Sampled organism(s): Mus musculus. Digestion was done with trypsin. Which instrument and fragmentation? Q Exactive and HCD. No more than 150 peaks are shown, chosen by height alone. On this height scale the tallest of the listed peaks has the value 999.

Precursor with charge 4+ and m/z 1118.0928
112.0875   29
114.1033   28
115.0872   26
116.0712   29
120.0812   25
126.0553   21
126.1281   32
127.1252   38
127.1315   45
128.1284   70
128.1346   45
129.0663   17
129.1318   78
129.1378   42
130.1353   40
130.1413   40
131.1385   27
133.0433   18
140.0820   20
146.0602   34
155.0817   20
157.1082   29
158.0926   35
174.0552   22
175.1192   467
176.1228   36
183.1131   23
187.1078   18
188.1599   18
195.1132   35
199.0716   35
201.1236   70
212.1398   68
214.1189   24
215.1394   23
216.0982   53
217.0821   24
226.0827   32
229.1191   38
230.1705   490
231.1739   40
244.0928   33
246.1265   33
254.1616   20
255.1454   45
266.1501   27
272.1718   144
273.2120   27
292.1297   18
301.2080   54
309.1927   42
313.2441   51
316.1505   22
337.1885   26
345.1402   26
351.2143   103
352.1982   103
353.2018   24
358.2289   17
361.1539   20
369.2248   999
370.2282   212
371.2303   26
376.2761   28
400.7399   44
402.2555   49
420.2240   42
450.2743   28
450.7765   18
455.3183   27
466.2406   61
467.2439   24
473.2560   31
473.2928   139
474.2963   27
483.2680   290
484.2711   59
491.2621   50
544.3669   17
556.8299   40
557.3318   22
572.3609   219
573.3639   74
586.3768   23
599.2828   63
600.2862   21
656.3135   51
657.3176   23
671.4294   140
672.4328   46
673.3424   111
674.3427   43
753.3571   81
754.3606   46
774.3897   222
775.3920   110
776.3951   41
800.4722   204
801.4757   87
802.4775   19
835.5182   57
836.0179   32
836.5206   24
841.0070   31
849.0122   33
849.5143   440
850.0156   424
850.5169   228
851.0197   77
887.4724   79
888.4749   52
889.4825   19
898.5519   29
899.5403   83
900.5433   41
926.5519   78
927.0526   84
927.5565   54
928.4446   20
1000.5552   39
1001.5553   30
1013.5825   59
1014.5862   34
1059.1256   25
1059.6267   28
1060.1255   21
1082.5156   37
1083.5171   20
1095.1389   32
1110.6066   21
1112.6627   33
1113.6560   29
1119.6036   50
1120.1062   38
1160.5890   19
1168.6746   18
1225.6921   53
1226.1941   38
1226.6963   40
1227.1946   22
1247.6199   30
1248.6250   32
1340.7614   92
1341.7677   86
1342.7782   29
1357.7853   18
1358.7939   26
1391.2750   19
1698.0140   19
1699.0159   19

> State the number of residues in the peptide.
Its length is 37 residues.

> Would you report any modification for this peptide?
Yes. Present: a TMT 6/10/11-plex tag on the N-terminus, a TMT 6/10/11-plex tag on K12, carbamidomethylation on C29 and oxidation to kynurenine on W33.

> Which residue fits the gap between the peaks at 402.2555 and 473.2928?
A gap of 71.0373 fits alanine (A), residue mass 71.0371.

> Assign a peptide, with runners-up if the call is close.
[+229.1629]-ATAVVEVNVLDK[+229.1629]PGPPAAFDITDVTNESC[+57.0215]LLTW[+3.9949]NPPR
Confidence in the match: highly likely

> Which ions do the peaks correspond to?
175.12 y1; 272.17 y2; 369.22 y3; 483.27 y4; 673.34 y5; 774.39 y6; 887.47 y7; 1000.56 y8; 1160.59 y9; 1247.62 y10; 301.21 b1; 402.26 b2; 473.29 b3; 572.36 b4; 671.43 b5; 800.47 b6; 899.54 b7; 1013.58 b8; 1340.76 b11; 1698.01 b12; 849.51 b12²⁺; 926.55 b14²⁺; 1059.13 b17²⁺; 1225.69 b20²⁺; 157.11 y1-H2O; 158.09 y1-NH3; 254.16 y2-H2O; 255.15 y2-NH3; 351.21 y3-H2O; 352.20 y3-NH3; 466.24 y4-NH3; 656.31 y5-NH3; 841.01 b12-NH3²⁺; 273.21 a1; 544.37 a4; 155.08 internal PG; 183.11 internal VT-H2O; 195.11 internal PP; 199.07 internal TD-H2O; 201.12 internal VT; 214.12 internal VN; 215.14 internal IT; 216.10 internal TN; 217.08 internal TD; 226.08 internal NE-H2O; 229.12 internal VE; 244.09 internal NE; 266.15 internal PPA; 292.13 internal TW[+3.9949]; 316.15 internal TDV; 337.19 internal PPAA; 345.14 internal TNE; 361.15 internal SC[+57.0215]L; 371.23 internal TAVV; 420.22 internal PGPPA; 455.32 internal K[+229.1629]P; 491.26 internal PGPPAA; 586.38 internal LDK[+229.1629]; 599.28 internal PPAAFD; 112.09 immonium R-NH3; 120.08 immonium F; 133.04 immonium C(cam); 230.17 tag ion; 126.13 reporter ion; 127.13 reporter ion; 127.13 reporter ion; 128.13 reporter ion; 128.13 reporter ion; 129.13 reporter ion; 129.14 reporter ion; 130.14 reporter ion; 130.14 reporter ion; 131.14 reporter ion; 176.12 y1 isotope; 231.17 tag ion isotope; 353.20 y3-NH3 isotope; 370.23 y3 isotope; 467.24 y4-NH3 isotope; 474.30 b3 isotope; 484.27 y4 isotope; 573.36 b4 isotope; 600.29 internal PPAAFD isotope; 657.32 y5-NH3 isotope; 672.43 b5 isotope; 674.34 y5 isotope; 775.39 y6 isotope; 776.40 y6 2nd isotope; 801.48 b6 isotope; 802.48 b6 2nd isotope; 850.02 b12²⁺ isotope; 850.52 b12²⁺ 2nd isotope; 851.02 b12²⁺ 3rd isotope; 888.47 y7 isotope; 889.48 y7 2nd isotope; 900.54 b7 isotope; 927.05 b14²⁺ isotope; 927.56 b14²⁺ 2nd isotope; 1001.56 y8 isotope; 1014.59 b8 isotope; 1059.63 b17²⁺ isotope; 1060.13 b17²⁺ 2nd isotope; 1226.19 b20²⁺ isotope; 1226.70 b20²⁺ 2nd isotope; 1227.19 b20²⁺ 3rd isotope; 1248.63 y10 isotope; 1341.77 b11 isotope; 1342.78 b11 2nd isotope; 1699.02 b12 isotope

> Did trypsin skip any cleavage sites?
Missed cleavages: none.

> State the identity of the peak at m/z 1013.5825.
The peak at m/z 1013.5825 comes from b8, that is, the first 8 residues (ATAVVEVN), charge 1+.

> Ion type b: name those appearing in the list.
b1, b2, b3, b4, b5, b6, b7, b8, b11, b12, b14, b17 and b20.

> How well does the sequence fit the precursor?
The expected m/z is 1118.0911, making the error +1.5 ppm.